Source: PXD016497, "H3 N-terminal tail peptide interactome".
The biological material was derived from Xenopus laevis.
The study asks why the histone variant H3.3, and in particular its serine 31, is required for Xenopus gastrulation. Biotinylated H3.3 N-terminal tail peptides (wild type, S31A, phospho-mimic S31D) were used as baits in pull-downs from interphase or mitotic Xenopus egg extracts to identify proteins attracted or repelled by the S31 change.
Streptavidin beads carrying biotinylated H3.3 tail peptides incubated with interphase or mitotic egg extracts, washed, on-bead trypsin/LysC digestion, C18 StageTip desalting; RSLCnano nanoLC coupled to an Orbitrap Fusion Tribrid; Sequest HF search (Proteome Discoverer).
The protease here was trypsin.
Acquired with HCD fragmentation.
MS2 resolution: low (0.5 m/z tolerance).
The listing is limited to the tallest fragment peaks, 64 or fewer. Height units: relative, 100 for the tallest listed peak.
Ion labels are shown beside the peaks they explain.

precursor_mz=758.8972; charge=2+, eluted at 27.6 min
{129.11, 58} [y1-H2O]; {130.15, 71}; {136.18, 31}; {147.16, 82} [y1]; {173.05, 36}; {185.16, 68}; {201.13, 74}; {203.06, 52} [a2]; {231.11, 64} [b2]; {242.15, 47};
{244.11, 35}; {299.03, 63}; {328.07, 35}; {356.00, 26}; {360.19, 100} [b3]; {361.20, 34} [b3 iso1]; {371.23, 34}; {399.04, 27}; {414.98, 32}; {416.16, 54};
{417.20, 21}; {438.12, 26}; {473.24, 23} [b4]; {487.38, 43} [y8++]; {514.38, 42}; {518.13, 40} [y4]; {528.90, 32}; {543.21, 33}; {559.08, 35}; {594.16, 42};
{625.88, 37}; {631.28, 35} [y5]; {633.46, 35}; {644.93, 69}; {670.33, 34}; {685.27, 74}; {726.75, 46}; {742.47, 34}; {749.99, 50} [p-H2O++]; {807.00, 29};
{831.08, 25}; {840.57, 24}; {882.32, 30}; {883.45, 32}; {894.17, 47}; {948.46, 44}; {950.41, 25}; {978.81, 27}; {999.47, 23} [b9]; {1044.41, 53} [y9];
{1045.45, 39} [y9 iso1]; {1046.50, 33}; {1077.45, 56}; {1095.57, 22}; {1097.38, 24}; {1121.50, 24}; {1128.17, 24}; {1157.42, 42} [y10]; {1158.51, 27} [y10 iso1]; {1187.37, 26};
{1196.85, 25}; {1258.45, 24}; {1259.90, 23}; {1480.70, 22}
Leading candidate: TEEIANDIIKENK
How sure: 0.99
Other candidates: none found
Mods: none | Chemical formula: C64H109N17O25 | Calculated mass: 1515.7781 Da | Precursor error: +1.2 ppm | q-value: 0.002 | Precursor neutral mass: 1515.780 Da | Order not shown by the fragments: T1-E2, N6-I8, K10-N12